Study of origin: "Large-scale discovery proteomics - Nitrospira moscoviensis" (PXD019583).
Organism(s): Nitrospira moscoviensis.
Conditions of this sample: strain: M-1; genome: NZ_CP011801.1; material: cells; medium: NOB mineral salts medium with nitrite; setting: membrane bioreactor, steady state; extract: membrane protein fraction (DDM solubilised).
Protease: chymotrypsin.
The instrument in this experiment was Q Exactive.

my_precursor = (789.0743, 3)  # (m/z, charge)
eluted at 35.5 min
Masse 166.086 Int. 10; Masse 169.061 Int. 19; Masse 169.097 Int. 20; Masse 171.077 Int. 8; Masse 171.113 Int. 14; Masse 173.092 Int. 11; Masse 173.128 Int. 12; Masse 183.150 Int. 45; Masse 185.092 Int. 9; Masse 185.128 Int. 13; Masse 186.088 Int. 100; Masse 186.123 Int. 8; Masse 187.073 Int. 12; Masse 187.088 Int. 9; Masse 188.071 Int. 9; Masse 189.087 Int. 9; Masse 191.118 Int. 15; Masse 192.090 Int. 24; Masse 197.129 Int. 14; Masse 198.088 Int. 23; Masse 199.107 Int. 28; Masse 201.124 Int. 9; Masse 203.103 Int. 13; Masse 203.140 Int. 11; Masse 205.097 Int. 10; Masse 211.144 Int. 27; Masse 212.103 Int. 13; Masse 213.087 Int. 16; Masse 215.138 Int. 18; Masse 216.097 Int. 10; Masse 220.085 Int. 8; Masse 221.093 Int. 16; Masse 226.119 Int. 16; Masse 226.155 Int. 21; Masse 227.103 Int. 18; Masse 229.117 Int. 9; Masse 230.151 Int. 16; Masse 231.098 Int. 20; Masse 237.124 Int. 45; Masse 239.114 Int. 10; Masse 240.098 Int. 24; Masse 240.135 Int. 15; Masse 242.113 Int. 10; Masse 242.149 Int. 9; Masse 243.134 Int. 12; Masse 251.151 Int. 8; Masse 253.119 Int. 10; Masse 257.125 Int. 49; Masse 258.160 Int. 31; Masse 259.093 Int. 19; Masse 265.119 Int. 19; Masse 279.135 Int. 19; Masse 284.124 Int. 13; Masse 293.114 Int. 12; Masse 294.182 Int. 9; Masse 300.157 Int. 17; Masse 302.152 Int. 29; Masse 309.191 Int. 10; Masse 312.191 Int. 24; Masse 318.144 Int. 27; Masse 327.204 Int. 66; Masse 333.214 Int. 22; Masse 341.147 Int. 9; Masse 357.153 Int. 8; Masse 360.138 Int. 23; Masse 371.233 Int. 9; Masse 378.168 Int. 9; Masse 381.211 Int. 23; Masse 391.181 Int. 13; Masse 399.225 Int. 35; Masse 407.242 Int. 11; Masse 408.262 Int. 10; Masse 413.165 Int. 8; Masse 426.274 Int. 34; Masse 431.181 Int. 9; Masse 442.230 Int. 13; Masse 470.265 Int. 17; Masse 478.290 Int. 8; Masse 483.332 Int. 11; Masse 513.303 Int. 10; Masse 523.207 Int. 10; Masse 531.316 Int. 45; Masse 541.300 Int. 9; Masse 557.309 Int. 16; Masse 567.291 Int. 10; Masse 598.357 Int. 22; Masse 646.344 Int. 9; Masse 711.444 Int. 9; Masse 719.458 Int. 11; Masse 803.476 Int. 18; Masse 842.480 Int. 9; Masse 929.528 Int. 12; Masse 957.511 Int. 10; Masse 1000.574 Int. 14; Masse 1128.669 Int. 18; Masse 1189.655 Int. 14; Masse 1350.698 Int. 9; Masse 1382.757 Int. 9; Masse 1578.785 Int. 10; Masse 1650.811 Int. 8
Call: NAATEEYVDMIKAGIIDPTKVS
ID confidence: 0.90
Calculated monoisotopic mass: 2364.1883 Da
Mass error: +5.4 ppm
Backbone bonds with an ion: 8 of 21
Protein match: Chaperonin GroEL (groEL, A0A0K2G9S5)
Protein's organism: Nitrospira moscoviensis
Neutral mass: 2364.201 Da
What each peak is: {"b2": 186.088, "b3": 257.125, "y5": 531.316, "b3-NH3": 240.098, "y3": 333.214, "b2-NH3": 169.061, "y11": 1128.669, "y10": 1000.574, "y9": 929.528, "b3-H2O": 239.114, "y5-H2O": 513.303, "y6": 646.344, "b4-NH3": 341.147}